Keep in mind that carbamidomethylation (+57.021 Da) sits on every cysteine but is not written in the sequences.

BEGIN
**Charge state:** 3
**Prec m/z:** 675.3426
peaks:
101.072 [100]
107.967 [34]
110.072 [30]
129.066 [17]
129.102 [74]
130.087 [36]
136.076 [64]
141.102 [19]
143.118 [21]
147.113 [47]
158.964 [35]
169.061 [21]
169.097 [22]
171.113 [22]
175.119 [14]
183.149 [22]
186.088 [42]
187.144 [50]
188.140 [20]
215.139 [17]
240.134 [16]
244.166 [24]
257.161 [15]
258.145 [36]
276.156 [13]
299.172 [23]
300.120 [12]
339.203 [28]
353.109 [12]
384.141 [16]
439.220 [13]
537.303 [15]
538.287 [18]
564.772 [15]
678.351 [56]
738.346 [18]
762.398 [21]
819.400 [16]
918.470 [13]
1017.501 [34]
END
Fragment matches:
  147.113 y1
  276.156 y2
  439.220 y3
  538.287 y4
  1017.501 y8
  678.351 y11(2+)
  762.398 y13(2+)
  171.113 b2
  299.172 b3
  129.102 y1-H2O
  130.087 y1-NH3
  258.145 y2-H2O
  564.772 y9-NH3(2+)
  143.118 a2
  300.120 internal SDP
  339.203 internal PLQ
  101.072 imm(Q)
  110.072 imm(H)
  136.076 imm(Y)
Candidate peptides:
1. LGQSDPAPLQHQVDVYQ[Deamidated]K (95%)
Chemical formula: C89H138N24O30
Calculated mass: 2023.0011 Da
Matched intensity: 59%
Species: Rattus norvegicus

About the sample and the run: The sample derives from Rattus norvegicus. Peptides were produced with trypsin as the protease.